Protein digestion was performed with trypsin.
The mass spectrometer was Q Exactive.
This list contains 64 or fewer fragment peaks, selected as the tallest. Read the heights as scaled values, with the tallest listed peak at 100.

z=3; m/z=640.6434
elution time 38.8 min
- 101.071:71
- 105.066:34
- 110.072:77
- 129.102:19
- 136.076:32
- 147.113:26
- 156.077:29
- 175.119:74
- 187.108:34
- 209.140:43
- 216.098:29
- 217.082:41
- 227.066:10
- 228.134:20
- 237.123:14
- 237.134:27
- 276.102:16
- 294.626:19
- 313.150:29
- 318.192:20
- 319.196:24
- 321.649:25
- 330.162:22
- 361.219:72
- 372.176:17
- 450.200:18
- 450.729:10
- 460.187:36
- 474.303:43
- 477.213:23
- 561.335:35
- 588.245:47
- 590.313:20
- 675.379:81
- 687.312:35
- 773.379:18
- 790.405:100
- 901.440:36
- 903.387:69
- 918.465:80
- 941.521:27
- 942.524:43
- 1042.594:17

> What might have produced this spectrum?
  PSQM(+15.99)QVTDVQDNSISVR: 0.90
  P(+15.99)SQMQVTDVQDNSISVR: 0.05

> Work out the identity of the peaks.
  175.119 y1
  361.219 y3
  474.303 y4
  561.335 y5
  675.379 y6
  790.405 y7
  918.465 y8
  313.150 b3
  460.187 b4
  588.245 b5
  687.312 b6
  903.387 b8
  773.379 y7-NH3
  901.440 y8-NH3
  450.729 y8-H2O²⁺
  187.108 internal SV
  216.098 internal SQ
  217.082 internal TD
  228.134 internal QV
  276.102 internal QM(+15.99)
  101.071 Imm-Q